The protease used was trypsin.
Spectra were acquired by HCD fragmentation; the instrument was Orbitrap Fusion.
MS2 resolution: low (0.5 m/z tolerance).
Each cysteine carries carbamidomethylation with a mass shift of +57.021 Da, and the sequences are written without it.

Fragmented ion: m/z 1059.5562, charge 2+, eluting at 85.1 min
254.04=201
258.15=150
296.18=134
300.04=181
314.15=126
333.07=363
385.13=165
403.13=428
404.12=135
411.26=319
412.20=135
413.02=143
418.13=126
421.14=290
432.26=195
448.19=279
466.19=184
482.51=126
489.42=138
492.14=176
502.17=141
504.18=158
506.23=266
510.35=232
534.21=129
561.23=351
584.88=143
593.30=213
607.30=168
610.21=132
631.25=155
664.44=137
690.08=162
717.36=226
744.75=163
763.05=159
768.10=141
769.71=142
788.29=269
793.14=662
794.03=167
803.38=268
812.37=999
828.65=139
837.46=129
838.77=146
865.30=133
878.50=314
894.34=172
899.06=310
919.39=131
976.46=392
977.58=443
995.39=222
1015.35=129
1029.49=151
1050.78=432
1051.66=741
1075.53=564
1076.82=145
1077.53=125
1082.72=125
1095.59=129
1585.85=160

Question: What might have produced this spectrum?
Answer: EFSGLPANKVVGMAGVLDSAR
Certainty: 0.99
Not ruled out: -

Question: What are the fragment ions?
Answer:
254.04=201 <unknown>
258.15=150 <unknown>
296.18=134 <unknown>
300.04=181 <unknown>
314.15=126 <unknown>
333.07=363 <y3>
385.13=165 <unknown>
403.13=428 <b4-18>
404.12=135 <b4-18 13C>
411.26=319 <unknown>
412.20=135 <unknown>
413.02=143 <unknown>
418.13=126 <unknown>
421.14=290 <b4>
432.26=195 <unknown>
448.19=279 <y4>
466.19=184 <unknown>
482.51=126 <unknown>
489.42=138 <unknown>
492.14=176 <unknown>
502.17=141 <unknown>
504.18=158 <unknown>
506.23=266 <a5>
510.35=232 <unknown>
534.21=129 <b5>
561.23=351 <y5>
584.88=143 <unknown>
593.30=213 <unknown>
607.30=168 <unknown>
610.21=132 <unknown>
631.25=155 <b6>
664.44=137 <unknown>
690.08=162 <unknown>
717.36=226 <y7>
744.75=163 <unknown>
763.05=159 <unknown>
768.10=141 <unknown>
769.71=142 <unknown>
788.29=269 <y8 or a8>
793.14=662 <y16^2>
794.03=167 <unknown>
803.38=268 <unknown>
812.37=999 <unknown>
828.65=139 <unknown>
837.46=129 <unknown>
838.77=146 <unknown>
865.30=133 <unknown>
878.50=314 <unknown>
894.34=172 <unknown>
899.06=310 <unknown>
919.39=131 <y9>
976.46=392 <y10>
977.58=443 <unknown>
995.39=222 <unknown>
1015.35=129 <unknown>
1029.49=151 <unknown>
1050.78=432 <prec-18^2>
1051.66=741 <unknown>
1075.53=564 <y11>
1076.82=145 <unknown>
1077.53=125 <unknown>
1082.72=125 <unknown>
1095.59=129 <unknown>
1585.85=160 <unknown>

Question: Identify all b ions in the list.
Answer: b4, b5 and b6.